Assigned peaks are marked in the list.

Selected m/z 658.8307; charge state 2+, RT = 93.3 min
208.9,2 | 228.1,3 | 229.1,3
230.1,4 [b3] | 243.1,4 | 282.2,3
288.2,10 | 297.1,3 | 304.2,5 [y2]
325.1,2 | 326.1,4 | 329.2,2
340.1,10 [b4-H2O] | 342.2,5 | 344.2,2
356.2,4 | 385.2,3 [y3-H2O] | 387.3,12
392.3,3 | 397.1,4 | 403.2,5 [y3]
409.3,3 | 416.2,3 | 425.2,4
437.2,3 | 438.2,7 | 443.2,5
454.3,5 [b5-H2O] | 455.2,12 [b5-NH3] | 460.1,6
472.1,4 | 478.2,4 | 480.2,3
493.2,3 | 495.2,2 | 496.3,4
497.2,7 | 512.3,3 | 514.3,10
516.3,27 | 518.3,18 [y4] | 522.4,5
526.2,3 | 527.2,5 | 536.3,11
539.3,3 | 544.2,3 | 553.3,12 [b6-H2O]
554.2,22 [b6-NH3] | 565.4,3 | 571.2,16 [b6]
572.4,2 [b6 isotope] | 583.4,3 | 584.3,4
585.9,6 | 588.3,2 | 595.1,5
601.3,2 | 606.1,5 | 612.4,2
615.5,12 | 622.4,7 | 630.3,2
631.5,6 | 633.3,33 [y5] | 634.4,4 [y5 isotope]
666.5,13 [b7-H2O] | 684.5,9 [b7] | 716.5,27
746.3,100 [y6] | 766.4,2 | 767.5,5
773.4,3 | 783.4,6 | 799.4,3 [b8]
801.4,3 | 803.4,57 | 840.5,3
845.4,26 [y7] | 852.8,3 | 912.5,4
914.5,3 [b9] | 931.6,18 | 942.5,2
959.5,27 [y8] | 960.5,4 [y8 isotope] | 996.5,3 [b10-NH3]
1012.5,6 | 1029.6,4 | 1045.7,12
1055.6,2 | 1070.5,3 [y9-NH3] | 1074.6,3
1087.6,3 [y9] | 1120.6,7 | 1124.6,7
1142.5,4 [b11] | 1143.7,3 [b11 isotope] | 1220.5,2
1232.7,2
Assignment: GATQNVLDDVER [0.99]
Monoisotopic mass: 1315.6368 Da
Error: +7.6 ppm
Cleavages seen: 9 of 11
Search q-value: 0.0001
Observed mass: 1315.647 Da

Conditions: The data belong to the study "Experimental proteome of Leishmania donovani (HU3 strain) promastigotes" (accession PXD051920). Organism: Leishmania donovani. Recorded for this sample: strain: HU3; material: promastigote cells; time: mid-logarithmic growth phase; medium: RPMI with 10% fetal bovine serum and hemin. Proteolysis was carried out with trypsin. Instrument for these spectra: LTQ Orbitrap Velos. Expect fragment mass errors of up to 0.5 m/z.